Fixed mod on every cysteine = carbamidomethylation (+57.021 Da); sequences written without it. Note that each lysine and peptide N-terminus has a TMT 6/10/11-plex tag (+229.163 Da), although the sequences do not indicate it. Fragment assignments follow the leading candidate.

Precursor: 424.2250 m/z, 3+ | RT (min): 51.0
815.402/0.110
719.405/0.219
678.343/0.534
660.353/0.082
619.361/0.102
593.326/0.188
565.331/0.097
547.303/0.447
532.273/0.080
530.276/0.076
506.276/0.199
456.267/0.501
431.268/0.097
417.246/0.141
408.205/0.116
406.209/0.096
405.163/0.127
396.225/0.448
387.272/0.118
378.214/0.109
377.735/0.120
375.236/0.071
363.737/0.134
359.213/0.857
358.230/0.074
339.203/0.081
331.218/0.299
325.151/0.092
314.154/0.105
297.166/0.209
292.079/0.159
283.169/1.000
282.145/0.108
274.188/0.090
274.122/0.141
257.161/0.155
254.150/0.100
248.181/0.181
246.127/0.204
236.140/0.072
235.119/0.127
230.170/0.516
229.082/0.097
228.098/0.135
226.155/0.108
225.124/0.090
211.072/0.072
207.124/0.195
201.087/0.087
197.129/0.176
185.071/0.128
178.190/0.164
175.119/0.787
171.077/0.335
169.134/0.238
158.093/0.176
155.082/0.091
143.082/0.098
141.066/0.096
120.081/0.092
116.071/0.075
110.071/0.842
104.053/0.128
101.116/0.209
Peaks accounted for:
- 175.12: y1
- 274.19: y2
- 387.27: y3
- 547.30: y4
- 678.34: y5
- 815.40: y6
- 408.21: y6^2
- 359.21: b1
- 456.27: b2
- 593.33: b3
- 297.17: b3^2
- 158.09: y1-17
- 257.16: y2-17
- 530.28: y4-17
- 331.22: a1
- 565.33: a3
- 207.12: internal PH-28
- 235.12: internal PH
- 246.13: internal CL-28
- 274.12: internal CL
- 292.08: internal MC
- 405.16: internal MCL
- 104.05: immonium M
- 110.07: immonium H
- 230.17: cleaved tag
Proposed sequence: EPHMCLVR
Confidence in the match: 99%
Also possible: n/a
Modified residues: only the fixed ones
Precursor mass error: +0.5 ppm
Intensity explained: 55%
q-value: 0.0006
Source protein: WD repeat-containing protein 43 (WDR43, Q15061)
Protein's organism: Homo sapiens
Residues the ladder does not order: none

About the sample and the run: Organism of origin: Homo sapiens. Proteins were subjected to digestion with trypsin. Mass spectrometer: Q Exactive. Fragmentation method: HCD.